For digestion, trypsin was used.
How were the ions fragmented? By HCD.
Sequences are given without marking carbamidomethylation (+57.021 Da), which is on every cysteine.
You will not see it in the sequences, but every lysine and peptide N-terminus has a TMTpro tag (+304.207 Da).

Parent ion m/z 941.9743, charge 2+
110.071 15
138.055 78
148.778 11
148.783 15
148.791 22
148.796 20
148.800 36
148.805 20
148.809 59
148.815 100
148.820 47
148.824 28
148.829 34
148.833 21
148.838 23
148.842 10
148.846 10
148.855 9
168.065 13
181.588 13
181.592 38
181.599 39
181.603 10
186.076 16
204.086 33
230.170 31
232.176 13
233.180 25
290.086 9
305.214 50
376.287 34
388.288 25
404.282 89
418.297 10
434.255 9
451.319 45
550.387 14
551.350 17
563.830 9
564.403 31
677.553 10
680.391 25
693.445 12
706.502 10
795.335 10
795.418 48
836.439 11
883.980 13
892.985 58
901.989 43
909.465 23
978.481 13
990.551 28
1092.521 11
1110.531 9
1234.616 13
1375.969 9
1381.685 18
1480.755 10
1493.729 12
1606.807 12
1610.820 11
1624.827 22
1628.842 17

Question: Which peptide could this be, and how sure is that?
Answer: VFEDNS[Phospho]NEKL, 99%

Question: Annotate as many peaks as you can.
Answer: 564.403 (y2 +KL) | 693.445 (y3 +E) | 404.282 (b1 +V) | 551.350 (b2 +F) | 680.391 (b3 +E) | 795.418 (b4 +D) | 909.465 (b5 +N) | 990.551 (y6-H3PO4) | 1234.616 (y8-H3PO4) | 1381.685 (y9-H3PO4) | 978.481 (b6-H3PO4) | 1092.521 (b7-H3PO4) | 376.287 (a1) | 892.985 (prec-H3PO4^2) | 305.214 (intact tag)

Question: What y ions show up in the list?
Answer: y2 and y3.